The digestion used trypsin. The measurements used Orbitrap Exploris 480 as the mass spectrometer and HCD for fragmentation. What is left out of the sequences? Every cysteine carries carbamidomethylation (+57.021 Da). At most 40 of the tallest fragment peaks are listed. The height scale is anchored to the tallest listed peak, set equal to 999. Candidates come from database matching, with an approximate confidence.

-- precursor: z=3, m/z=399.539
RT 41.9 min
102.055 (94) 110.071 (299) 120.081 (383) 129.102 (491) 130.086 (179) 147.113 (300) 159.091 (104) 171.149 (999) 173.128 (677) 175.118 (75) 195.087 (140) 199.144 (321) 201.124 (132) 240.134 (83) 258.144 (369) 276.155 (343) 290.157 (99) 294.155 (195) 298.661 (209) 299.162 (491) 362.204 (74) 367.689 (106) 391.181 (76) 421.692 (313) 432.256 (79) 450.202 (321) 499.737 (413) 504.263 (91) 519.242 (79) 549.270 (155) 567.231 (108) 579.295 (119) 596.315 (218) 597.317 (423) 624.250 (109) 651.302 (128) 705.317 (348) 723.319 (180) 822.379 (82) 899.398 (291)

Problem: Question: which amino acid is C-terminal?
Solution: The residue is lysine (K).

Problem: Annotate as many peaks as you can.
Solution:
ion	m/z
E immonium	102.055
H immonium	110.071
y1-H2O	129.102
y1-NH3	130.086
y1	147.113
W immonium	159.091
a2	171.149
internal GH	195.087
b2	199.144
y2-H2O	258.144
y2	276.155
internal VGH	294.155
y3	391.181
y6 2+	421.692
y7 2+	450.202
y8 2+	499.737
y4	519.242
y9 2+	549.270
internal HWQD	567.231
y5	705.317
y7	899.398

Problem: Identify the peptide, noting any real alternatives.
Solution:
* VVVGHWQDEK (almost certain, 99%)